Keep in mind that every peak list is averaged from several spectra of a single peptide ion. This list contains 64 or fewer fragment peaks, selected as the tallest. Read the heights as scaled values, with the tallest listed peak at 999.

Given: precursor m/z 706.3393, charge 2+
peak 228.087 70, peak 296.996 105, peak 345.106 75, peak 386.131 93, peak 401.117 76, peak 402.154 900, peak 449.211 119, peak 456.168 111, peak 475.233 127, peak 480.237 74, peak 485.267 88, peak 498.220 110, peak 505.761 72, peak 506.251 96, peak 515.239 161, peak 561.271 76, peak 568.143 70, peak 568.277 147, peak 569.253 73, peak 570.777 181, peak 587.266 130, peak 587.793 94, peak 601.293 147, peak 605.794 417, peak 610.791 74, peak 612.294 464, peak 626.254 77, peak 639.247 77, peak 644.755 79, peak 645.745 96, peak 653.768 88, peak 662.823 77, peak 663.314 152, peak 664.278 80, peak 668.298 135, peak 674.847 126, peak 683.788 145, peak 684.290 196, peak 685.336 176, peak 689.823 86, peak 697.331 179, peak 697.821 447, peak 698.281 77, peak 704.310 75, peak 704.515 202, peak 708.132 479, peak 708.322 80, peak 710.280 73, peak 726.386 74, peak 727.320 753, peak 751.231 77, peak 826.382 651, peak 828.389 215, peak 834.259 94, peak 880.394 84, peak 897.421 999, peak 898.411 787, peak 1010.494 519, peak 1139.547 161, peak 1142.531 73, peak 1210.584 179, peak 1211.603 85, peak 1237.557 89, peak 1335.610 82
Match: SNAEIAVDHYHR (confident)
PTMs: none | Intensity explained: 66% | Bond coverage: 10 of 11 | Residues the ladder does not order: Y10-H11
Fragment matches:
  475.233 y3+
  612.294 y4+
  727.320 y5+
  826.382 y6+
  897.421 y7+
  449.211 y7++
  1010.494 y8+
  505.761 y8++
  1139.547 y9+
  1210.584 y10+
  605.794 y10++
  662.823 y11++
  402.154 b4+
  515.239 b5+
  685.336 b7+
  1237.557 b11+
  710.280 y5-NH3+
  880.394 y7-NH3+
  561.271 y9-H2O++
  498.220 b5-NH3+
  568.277 b6-H2O+
  569.253 b6-NH3+
  668.298 b7-NH3+
  697.331 prec-H2O++
  697.821 prec-NH3++
  898.411 y7+ iso1
  1211.603 y10+ iso1

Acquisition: Species: Zea mays. The method of fragmentation was CID.